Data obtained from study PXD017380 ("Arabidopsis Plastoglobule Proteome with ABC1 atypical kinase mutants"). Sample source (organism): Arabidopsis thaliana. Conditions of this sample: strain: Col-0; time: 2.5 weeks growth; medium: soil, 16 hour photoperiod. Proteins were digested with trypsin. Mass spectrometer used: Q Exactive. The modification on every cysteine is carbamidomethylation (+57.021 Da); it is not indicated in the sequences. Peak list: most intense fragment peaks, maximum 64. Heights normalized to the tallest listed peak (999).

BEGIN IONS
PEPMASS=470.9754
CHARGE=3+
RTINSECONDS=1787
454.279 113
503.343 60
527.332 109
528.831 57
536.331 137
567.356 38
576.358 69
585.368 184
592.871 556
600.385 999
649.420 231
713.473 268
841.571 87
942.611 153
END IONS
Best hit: LLLETKIPSIRK
Conf.: 99%
Molecular formula: C65H119N17O17 | Error: +5.2 ppm | Intensity explained: 87% | Backbone bonds with an ion: 7 of 11 | Organism: Arabidopsis thaliana | Precursor neutral mass: 1409.904 Da | Stretches of unproven order: P8-K12
Peak labels: internal PSIR = 454.279; y9-H2O^2 = 527.332; y9^2 = 536.331; y10^2 = 592.871; y5 = 600.385; y11^2 = 649.420; y6 = 713.473; y7 = 841.571; y8 = 942.611